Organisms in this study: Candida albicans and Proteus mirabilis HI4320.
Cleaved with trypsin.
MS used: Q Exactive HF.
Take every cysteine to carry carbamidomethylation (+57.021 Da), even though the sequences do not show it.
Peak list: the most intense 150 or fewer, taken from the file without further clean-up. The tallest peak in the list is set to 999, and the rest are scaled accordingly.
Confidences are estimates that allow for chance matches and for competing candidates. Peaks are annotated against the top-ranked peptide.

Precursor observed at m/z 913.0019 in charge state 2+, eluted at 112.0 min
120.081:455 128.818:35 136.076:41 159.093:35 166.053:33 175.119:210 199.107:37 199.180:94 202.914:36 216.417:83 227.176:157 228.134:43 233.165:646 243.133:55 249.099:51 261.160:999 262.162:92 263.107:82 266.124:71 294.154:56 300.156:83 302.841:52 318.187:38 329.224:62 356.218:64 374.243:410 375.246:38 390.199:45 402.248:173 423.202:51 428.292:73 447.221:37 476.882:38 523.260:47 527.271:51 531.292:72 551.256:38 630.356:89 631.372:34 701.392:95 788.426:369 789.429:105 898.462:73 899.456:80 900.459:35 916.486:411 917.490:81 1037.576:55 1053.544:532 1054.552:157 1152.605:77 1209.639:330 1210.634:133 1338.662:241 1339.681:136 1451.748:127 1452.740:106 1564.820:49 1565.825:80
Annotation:
* 175.119 = y1
* 402.248 = y3
* 531.292 = y4
* 630.356 = y5
* 701.392 = y6
* 788.426 = y7
* 916.486 = y8
* 1053.544 = y9
* 527.271 = y9²⁺
* 1152.605 = y10
* 1209.639 = y11
* 1338.662 = y12
* 1451.748 = y13
* 1564.820 = y14
* 261.160 = b2
* 374.243 = b3
* 1037.576 = b9
* 898.462 = y8-H2O
* 899.456 = y8-NH3
* 233.165 = a2
* 199.180 = LL-CO internal
* 227.176 = LL internal
* 228.134 = NL internal
* 243.133 = LE internal
* 266.124 = HQ internal
* 294.154 = GVH internal
* 300.156 = LEG internal
* 356.218 = LLE internal
* 120.081 = imm(F)
* 262.162 = b2 isotope
* 375.246 = b3 isotope
* 789.429 = y7 isotope
* 900.459 = y8-NH3 isotope
* 917.490 = y8 isotope
* 1054.552 = y9 isotope
* 1210.634 = y11 isotope
* 1452.740 = y13 isotope
* 1565.825 = y14 isotope
Proposed peptides:
1. FLLLEGVHQSAVENLR: 0.99
Modifications: none; Calculated monoisotopic mass: 1823.9894 Da; Explained intensity: 87%; Source protein: D-3-phosphoglycerate dehydrogenase (serA, B4F0P9); Taxon: Proteus mirabilis; Precursor neutral mass: 1823.989 Da